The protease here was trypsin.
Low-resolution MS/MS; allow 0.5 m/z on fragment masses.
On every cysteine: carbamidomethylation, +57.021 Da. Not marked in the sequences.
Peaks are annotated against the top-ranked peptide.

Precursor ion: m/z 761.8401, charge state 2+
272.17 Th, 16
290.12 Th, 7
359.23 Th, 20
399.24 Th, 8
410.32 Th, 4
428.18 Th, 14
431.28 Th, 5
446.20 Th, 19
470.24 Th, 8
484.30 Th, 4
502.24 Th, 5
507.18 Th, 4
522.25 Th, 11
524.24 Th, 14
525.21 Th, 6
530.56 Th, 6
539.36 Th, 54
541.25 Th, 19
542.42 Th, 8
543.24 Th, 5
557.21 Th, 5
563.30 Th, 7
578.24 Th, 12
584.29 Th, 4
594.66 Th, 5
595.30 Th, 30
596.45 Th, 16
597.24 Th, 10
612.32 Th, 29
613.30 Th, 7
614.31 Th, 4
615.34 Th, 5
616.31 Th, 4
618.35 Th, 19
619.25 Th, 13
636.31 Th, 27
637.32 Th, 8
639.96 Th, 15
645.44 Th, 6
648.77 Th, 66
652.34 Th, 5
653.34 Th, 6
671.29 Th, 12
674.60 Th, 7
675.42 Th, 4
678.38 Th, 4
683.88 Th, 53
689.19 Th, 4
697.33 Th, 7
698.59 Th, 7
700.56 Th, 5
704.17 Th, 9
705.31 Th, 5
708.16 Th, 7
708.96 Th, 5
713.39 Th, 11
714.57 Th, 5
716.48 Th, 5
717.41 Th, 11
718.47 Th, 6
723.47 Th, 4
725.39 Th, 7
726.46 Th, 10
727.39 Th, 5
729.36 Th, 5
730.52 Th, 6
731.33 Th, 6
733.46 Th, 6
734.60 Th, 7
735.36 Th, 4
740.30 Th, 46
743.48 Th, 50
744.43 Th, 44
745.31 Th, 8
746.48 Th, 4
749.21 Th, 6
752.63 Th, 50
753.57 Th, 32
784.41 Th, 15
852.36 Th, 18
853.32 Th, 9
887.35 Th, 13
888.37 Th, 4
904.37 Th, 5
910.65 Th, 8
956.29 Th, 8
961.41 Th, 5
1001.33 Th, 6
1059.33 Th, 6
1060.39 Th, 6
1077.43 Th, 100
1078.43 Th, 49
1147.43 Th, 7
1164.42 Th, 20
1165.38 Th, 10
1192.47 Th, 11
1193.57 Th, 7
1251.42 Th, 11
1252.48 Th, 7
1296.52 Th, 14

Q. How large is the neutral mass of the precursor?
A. The value is 1521.666 Da, the product of (m/z − 1.00728) and 2.

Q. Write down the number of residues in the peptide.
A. It contains 14 residues.

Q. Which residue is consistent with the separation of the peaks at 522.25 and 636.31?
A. The match is asparagine (N): gap 114.06, residue mass 114.04.

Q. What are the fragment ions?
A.
y(2) +PR	272.17
y(3) +S	359.23
y(4) +Y	522.25
y(5) +N	636.31
y(7) +SE	852.36
y(9) +PQ	1077.43
y(9)++	539.36
y(10) +D	1192.47
y(12)++ +SS	683.88
b(5)	446.20
b(7) +PQ	671.29
b(9) +SE	887.35
b(10) +N	1001.33
b(11) +Y	1164.42
b(12) +S	1251.42
y(5)-H2O	618.35
b(5)-H2O	428.18
b(7)-H2O	653.34
b(8)-H2O	740.30
b(11)-NH3	1147.43
p-H2O++	752.63
y(5) iso1	637.32
y(7) iso1	853.32
b(9) iso1	888.37
y(9) iso1	1078.43
b(11) iso1	1165.38
y(10) iso1	1193.57
b(12) iso1	1252.48

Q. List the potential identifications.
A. GVSSDPQSENYSPR
How sure: very high
Other possibilities: none close